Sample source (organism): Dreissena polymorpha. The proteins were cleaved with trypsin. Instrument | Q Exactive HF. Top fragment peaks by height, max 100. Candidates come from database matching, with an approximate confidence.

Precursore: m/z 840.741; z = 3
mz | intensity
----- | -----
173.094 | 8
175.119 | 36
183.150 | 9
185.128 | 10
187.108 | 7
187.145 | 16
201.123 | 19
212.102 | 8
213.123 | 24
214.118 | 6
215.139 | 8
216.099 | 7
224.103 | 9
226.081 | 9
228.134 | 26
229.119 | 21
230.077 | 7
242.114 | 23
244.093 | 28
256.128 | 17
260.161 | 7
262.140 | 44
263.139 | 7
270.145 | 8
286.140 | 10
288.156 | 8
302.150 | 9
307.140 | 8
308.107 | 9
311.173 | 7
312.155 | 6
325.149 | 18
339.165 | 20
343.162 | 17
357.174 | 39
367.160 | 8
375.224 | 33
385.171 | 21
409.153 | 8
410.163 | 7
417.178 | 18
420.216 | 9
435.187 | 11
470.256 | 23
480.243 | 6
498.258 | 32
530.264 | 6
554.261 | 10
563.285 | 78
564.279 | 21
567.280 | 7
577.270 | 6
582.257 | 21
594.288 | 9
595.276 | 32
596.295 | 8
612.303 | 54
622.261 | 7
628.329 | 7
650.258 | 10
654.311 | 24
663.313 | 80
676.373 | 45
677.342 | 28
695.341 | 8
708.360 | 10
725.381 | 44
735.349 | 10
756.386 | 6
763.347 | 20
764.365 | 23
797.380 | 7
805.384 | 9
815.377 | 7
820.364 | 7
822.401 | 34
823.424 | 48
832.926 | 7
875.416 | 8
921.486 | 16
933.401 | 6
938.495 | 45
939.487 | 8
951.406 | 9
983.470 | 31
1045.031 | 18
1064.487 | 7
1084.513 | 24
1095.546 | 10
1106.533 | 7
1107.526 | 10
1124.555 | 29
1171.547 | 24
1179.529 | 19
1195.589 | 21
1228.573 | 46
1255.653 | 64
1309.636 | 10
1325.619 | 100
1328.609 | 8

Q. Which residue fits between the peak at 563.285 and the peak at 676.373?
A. The residue mass of leucine or isoleucine (L/I) is 113.084, which matches the gap of 113.088.

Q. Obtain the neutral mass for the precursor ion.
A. Mass (neutral) 2519.201 Da, computed as (m/z − 1.00728) × 3.

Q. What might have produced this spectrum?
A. PGTELNLNVEGAPGSTC(+57.02)FIGMLDK
Match confidence: almost certain
Close rivals: none

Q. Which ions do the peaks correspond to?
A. 201.123: int. VE-CO | 214.118: int. NV | 224.103: int. PGS-H2O | 228.134: a3 | 229.119: int. VE | 242.114: int. PGS | 256.128: b3 | 262.140: y2 | 286.140: int. VEG | 302.150: int. IGM | 308.107: int. C(+57.02)F | 325.149: int. NVE-H2O | 343.162: int. NVE | 357.174: a4 | 367.160: b4-H2O | 375.224: y3 | 385.171: b4 | 409.153: int. TC(+57.02)F | 417.178: int. GMLD | 480.243: b5-H2O | 498.258: b5 | 563.285: y5 | 577.270: y10-H2O^2+ | 594.288: b6-H2O | 595.276: b6-NH3 | 612.303: b6 | 650.258: int. PGSTC(+57.02)F | 654.311: y12-H2O^2+ | 663.313: y12^2+ | 676.373: y6 | 708.360: b7-NH3 | 725.381: b7 | 822.401: b8-NH3 | 823.424: y7 | 938.495: b9 | 983.470: y8 | 1084.513: y9 | 1106.533: b11-H2O | 1107.526: b11-NH3 | 1124.555: b11 | 1171.547: y10 | 1195.589: b12 | 1228.573: y11 | 1325.619: y12

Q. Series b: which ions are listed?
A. b3, b4, b5, b6, b7, b9, b11 and b12.

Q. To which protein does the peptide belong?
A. Alpha-2-macroglobulin (DPMN_107739, A0A9D4K7I7), residues 713 to 736 (shared; other genes: 1).

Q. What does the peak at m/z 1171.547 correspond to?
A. What appears at m/z 1171.547 is y10, namely the last 10 residues (STCFIGMLDK), charge 1+.